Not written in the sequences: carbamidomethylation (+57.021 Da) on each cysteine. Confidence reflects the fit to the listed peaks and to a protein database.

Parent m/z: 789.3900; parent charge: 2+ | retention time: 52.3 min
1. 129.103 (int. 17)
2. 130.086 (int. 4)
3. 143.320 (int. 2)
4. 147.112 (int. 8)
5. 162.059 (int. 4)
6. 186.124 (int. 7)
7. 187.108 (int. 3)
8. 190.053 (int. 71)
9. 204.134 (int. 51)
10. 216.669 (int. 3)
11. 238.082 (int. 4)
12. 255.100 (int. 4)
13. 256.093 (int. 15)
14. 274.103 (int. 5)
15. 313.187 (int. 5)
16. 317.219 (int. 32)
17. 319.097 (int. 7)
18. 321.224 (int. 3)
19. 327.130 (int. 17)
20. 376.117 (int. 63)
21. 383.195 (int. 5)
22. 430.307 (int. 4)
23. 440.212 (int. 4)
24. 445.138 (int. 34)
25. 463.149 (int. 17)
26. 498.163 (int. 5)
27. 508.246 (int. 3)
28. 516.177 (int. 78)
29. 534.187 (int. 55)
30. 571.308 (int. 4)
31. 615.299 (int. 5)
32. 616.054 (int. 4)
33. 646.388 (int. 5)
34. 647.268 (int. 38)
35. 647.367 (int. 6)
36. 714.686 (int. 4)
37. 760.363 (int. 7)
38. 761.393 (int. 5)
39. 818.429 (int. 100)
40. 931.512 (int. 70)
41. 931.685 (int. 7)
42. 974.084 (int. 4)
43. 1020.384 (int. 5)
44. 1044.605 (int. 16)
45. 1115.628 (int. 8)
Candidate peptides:
#1 [Acetyl]-M[Oxidation]EGSAILGDDTLLGK | confident
Elemental formula: C66H112N16O26S
Theoretical neutral mass: 1576.7654 Da
Mass error: +0.0 ppm
Intensity explained: 89%
Cleavages seen: 13 of 14
Taxon: Homo sapiens
Precursor neutral mass: 1576.765 Da
Peak assignments:
129.103	y1-H2O
130.086	y1-NH3
147.112	y1
162.059	a1
186.124	y2-H2O
187.108	y2-NH3
190.053	b1
204.134	y2
255.100	b2-CH4SO
256.093	int EGS-H2O
274.103	int EGS
317.219	y3
319.097	b2
376.117	b3
430.307	y4
445.138	b4-H2O
463.149	b4
516.177	b5-H2O
534.187	b5
646.388	y6
647.268	b6
760.363	b7
761.393	y7
818.429	y8
931.512	y9
1044.605	y10
1115.628	y11

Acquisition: Sample organism: Homo sapiens. Acquired with HCD fragmentation.